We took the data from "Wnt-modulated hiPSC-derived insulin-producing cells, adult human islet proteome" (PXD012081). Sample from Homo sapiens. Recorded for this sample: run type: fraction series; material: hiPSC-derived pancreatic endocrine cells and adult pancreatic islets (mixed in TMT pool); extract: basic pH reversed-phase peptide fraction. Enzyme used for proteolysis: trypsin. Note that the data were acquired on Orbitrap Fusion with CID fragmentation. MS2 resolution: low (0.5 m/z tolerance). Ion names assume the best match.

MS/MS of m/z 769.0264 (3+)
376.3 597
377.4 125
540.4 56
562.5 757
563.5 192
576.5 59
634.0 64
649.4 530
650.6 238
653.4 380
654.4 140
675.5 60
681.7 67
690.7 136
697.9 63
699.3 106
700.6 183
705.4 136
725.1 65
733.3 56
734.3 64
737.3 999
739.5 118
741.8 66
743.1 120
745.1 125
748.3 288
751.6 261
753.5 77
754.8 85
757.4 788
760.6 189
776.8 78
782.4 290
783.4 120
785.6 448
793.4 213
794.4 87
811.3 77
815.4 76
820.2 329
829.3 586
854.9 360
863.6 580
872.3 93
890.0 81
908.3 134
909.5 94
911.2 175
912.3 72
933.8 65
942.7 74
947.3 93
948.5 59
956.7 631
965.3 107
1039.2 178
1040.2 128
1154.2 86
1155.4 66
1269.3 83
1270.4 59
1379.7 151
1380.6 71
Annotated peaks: 376.3 is y1 | 377.4 is y1 isotope | 540.4 is b2 | 562.5 is y2 | 563.5 is y2 isotope | 576.5 is y8²⁺ | 634.0 is y9²⁺ | 649.4 is y3 | 653.4 is b3 | 654.4 is b3 isotope | 697.9 is y10²⁺ | 699.3 is b9²⁺ | 753.5 is y11-H2O²⁺ | 782.4 is b4 | 783.4 is b4 isotope | 785.6 is b11²⁺ | 793.4 is y5 | 794.4 is y5 isotope | 820.2 is b12-H2O²⁺ | 829.3 is b12²⁺ | 863.6 is b13-H2O²⁺ | 872.3 is b13²⁺ | 908.3 is y6 | 909.5 is y6 isotope | 911.2 is b5 | 912.3 is b5 isotope | 965.3 is b14²⁺ or y14²⁺ | 1379.7 is b9-H2O | 1380.6 is b9-H2O isotope
Assignment: [+229.1629]-M[+15.9949]YIEEQDDQDGSSWK[+229.1629] (99%)
Modified residues: a TMT 6/10/11-plex tag on the N-terminus, oxidation on M1 and a TMT 6/10/11-plex tag on K15 | Molecular formula: C93[13C]8H151N21[15N]2O36S | Calculated mass: 2304.0622 Da | Precursor error: -2.1 ppm | Matched intensity: 52% | Backbone bonds with an ion: 12 of 14 | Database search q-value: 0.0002 | Protein: Remodeling and spacing factor 1 (RSF1, Q96T23) | Species: Homo sapiens | Neutral mass: 2304.057 Da | Residues the ladder does not order: M1-Y2, D8-Q9